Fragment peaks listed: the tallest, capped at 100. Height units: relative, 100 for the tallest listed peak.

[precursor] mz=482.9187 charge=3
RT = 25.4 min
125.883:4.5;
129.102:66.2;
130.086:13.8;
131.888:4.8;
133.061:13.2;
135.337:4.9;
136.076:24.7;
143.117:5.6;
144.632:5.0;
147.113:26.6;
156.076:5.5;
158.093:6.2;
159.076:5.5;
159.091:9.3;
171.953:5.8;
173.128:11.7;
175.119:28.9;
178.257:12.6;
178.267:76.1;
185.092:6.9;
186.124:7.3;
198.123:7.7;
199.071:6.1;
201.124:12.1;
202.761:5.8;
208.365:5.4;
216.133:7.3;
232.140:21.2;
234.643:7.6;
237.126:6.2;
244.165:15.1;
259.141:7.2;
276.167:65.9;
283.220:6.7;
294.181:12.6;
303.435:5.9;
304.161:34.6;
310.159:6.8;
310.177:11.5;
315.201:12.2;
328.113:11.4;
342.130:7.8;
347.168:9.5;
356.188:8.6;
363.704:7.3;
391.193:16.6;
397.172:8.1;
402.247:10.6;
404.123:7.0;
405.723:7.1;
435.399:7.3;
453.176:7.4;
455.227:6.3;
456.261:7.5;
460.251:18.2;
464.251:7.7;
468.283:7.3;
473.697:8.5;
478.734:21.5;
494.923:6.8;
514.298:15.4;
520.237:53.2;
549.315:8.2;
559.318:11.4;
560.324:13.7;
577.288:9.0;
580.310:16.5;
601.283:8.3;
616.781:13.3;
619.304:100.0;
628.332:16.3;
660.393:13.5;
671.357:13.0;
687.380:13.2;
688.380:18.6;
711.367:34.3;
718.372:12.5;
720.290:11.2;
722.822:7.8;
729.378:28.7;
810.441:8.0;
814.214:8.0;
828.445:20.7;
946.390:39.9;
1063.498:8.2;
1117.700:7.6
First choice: KSVPSETVVEDTR (0.99)
Mods: none
Monoisotopic mass: 1445.7362 Da
Precursor mass error: -1.3 ppm
Share of listed intensity explained: 35%
Bonds covered: 9 of 12
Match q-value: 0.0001
Measured neutral mass: 1445.734 Da
Labelled peaks: 158.093: y1-NH3, 175.119: y1, 198.123: b2-H2O, 216.133: b2, 259.141: y2-NH3, 276.167: y2, 310.159: y5++, 315.201: b3, 356.188: b7-H2O++, 391.193: y3, 405.723: b8-H2O++, 520.237: y4, 577.288: b11-H2O++, 619.304: y5, 628.332: b6, 711.367: b7-H2O, 718.372: y6, 729.378: b7, 810.441: b8-H2O, 828.445: b8

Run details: The sample: organism: Papio (baboon). Digested with trypsin. Measured on Orbitrap Fusion Lumos (HCD).